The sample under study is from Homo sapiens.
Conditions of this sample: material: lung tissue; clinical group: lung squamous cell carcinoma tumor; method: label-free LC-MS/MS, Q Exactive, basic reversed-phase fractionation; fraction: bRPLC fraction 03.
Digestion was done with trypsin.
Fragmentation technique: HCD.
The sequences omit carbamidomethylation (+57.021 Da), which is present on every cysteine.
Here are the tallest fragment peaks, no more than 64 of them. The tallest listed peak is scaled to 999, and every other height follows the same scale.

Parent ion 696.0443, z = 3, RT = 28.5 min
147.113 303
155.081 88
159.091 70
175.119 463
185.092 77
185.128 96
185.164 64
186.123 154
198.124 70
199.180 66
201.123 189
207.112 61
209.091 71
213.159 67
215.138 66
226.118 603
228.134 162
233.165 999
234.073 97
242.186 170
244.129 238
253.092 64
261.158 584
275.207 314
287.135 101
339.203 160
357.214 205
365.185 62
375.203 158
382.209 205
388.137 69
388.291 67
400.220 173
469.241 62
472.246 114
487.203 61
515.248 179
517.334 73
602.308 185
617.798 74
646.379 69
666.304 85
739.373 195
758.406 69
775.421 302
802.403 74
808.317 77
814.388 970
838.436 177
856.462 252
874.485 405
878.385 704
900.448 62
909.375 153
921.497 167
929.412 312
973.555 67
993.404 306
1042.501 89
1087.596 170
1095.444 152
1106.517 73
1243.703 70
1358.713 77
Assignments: 147.113 is y1+ +K; 275.207 is y2+ +K; 388.291 is y3+ +I; 517.334 is y4+ +E; 646.379 is y5+ +E; 775.421 is y6+ +E; 874.485 is y7+ +V; 973.555 is y8+ +V; 1087.596 is y9+ +N; 1243.703 is y11+ +GV; 1358.713 is y12+ +D; 856.462 is y15++ +PQK; 261.158 is b2+ +FL; 375.203 is b3+ +N; 900.448 is b8+; 233.165 is a2+; 388.137 is int EEE; 400.220 is int KDGV; 469.241 is int PQKD; 487.203 is int VEEE
Rank 1: FLNPQKDGVNVVEEEIKK 0.99
PTMs: none; Precursor mass error: +0.2 ppm; Intensity explained: 36%; Cleavages seen: 14 of 17; Order not shown by the fragments: F1-L2, P4-K6